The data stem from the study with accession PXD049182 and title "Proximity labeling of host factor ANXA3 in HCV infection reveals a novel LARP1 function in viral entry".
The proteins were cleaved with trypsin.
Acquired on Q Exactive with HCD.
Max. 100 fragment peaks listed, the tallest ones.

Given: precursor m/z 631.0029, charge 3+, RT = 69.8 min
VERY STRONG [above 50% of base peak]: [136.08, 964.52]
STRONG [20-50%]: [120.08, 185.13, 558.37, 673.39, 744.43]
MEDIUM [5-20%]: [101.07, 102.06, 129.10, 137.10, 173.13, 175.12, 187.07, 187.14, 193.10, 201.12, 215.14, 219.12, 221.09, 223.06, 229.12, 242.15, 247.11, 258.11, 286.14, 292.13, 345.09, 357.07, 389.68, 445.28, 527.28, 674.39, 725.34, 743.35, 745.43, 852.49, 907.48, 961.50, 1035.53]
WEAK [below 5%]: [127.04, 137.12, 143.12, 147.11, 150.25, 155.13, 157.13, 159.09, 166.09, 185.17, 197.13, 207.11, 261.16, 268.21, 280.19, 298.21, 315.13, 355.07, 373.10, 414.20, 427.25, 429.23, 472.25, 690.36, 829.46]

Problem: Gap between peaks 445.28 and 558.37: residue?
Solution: The separation is 113.09, consistent with leucine or isoleucine (L/I) at residue mass 113.08.

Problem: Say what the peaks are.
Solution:
- y(1) +R[+10.0083], 185.13
- y(2) +L, 298.21
- y(3) +F, 445.28
- y(4) +I, 558.37
- y(5) +D, 673.39
- y(6) +A, 744.43
- y(7) +Y, 907.48
- y(8) +G, 964.52
- y(9) +A, 1035.53
- b(2) +IQ, 242.15
- b(5) +EGV, 527.28
- b(7) +ES, 743.35
- b(7)-H2O, 725.34
- internal SL-CO, 173.13
- internal EG, 187.07
- internal GY-CO, 193.10
- internal SL, 201.12
- internal GY, 221.09
- internal VE, 229.12
- internal QE, 258.11
- internal IF, 261.16
- internal EGV, 286.14
- internal AGY, 292.13
- internal QEG, 315.13
- internal QEGV, 414.20
- immonium Q, 101.07
- immonium E, 102.06
- immonium F, 120.08
- immonium Y, 136.08

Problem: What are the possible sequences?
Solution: IQEGVESLAGYADIFLR[+10.0083]
Conf.: 99%